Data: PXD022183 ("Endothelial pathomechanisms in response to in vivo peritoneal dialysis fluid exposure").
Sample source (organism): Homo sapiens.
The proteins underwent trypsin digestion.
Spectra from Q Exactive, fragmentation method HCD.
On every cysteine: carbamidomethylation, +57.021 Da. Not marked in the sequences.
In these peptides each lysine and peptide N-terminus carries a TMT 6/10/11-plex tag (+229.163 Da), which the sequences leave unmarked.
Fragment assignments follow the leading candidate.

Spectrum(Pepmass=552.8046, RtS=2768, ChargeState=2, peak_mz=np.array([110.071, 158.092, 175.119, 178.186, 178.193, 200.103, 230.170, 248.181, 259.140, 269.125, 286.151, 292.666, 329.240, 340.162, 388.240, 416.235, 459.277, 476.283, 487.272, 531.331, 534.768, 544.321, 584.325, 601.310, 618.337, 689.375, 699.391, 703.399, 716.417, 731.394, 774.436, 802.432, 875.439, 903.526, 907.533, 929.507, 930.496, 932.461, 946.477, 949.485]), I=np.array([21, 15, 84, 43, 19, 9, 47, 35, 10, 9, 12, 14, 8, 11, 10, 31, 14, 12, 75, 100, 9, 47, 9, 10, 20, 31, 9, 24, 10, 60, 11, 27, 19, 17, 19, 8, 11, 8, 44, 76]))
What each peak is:
- 175.119: y1
- 487.272: b3
- 731.394: b5
- 230.170: cleaved tag
- 689.375: y6
- 416.235: b2
- 802.432: b6
- 703.399: a5
- 618.337: y5
- 158.092: y1-NH3
- 459.277: a3
- 286.151: y2-NH3
- 930.496: b7
- 774.436: a6
- 388.240: a2
- 601.310: y5-NH3
- 584.325: b4
Potential peptides:
1) GEAPFAQR, almost certain
Mods: only the fixed ones
Elemental formula: C46[13C]4H78N13[15N]O14
Calculated mass: 1103.5926 Da
Precursor error: +1.8 ppm
Intensity explained: 47%
Cleavages seen: 6 of 7
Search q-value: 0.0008
Source protein: Cytochrome c oxidase assembly factor 3 homolog, mitochondrial (COA3, Q9Y2R0)
Position in protein: 15-22
Protein's organism: Homo sapiens
Order not shown by the fragments: G1-E2